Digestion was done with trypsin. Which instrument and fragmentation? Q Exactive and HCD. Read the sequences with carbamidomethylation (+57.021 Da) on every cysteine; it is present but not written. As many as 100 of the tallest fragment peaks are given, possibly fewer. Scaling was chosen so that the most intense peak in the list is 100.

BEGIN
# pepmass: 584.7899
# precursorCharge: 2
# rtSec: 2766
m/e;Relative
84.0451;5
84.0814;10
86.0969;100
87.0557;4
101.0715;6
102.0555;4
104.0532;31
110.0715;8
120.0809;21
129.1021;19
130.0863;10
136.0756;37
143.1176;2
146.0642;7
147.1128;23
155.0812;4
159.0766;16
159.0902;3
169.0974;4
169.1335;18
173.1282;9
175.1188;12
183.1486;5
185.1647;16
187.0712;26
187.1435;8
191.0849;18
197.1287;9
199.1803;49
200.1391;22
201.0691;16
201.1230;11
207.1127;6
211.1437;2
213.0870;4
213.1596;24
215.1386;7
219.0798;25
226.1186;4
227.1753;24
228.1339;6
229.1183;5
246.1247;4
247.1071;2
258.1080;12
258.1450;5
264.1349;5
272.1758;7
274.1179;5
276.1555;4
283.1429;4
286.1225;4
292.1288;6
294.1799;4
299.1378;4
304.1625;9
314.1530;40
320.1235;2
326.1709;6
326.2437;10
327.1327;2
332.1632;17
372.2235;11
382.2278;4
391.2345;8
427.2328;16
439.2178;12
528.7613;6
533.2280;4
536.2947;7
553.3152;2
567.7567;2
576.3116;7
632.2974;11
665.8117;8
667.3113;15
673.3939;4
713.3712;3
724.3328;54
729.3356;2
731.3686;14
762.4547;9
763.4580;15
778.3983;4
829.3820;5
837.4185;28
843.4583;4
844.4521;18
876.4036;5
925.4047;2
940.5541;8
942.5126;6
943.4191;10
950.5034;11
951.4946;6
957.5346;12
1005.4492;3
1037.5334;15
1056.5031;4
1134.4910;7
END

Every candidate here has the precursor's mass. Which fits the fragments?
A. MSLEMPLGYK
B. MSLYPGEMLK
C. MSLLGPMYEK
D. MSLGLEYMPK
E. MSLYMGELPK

MSLLGPMYEK, choice C. Series b and y, matched ions: 6 for A, 7 for B, 10 for C, 8 for D and 7 for E.

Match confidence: almost certain
Labelled peaks: 84.0451 imm(E-H2O); 84.0814 imm(K-NH3); 86.0969 imm(L/I); 102.0555 imm(E); 104.0532 imm(M); 129.1021 y1-H2O; 130.0863 y1-NH3; 136.0756 imm(Y); 147.1128 y1; 155.0812 int GP; 173.1282 int SL-CO; 191.0849 a2; 199.1803 int LL-CO; 201.0691 b2-H2O; 201.1230 int SL; 219.0798 b2; 227.1753 int LL; 258.1450 y2-H2O; 276.1555 y2; 286.1225 int GPM; 314.1530 b3-H2O; 332.1632 b3; 427.2328 b4-H2O; 439.2178 y3; 667.3113 y5; 724.3328 y6; 837.4185 y7; 950.5034 y8; 1037.5334 y9